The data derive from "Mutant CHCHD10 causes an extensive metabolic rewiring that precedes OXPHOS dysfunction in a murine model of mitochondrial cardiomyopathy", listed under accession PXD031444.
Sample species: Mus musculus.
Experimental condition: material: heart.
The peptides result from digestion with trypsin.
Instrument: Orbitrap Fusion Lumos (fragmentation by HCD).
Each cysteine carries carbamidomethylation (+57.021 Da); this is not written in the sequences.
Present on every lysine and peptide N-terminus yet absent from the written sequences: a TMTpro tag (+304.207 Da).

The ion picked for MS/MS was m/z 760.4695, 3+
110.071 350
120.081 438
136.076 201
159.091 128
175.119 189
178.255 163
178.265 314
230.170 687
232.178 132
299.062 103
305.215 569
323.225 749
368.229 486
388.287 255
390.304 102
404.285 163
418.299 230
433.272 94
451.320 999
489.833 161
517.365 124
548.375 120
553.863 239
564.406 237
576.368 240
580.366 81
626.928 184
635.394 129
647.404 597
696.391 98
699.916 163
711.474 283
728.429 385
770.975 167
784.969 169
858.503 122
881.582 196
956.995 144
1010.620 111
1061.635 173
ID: QKLQYEGIFIK (99%)
Calculated mass: 2278.3871 Da | Precursor error: -0.2 ppm | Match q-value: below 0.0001 | Taxon: Mus musculus | Neutral mass: 2278.387 Da | Residues whose order the peaks leave open: K2-L3
Peak labels:
  120.081 imm F
  136.076 imm Y
  305.215 whole tag
  433.272 b1
  451.320 y1
  489.833 b3++
  553.863 b4++
  564.406 y2
  635.394 b5++
  699.916 b6++
  711.474 y3
  728.429 b7++
  784.969 b8++
  858.503 b9++
  881.582 y5
  1010.620 y6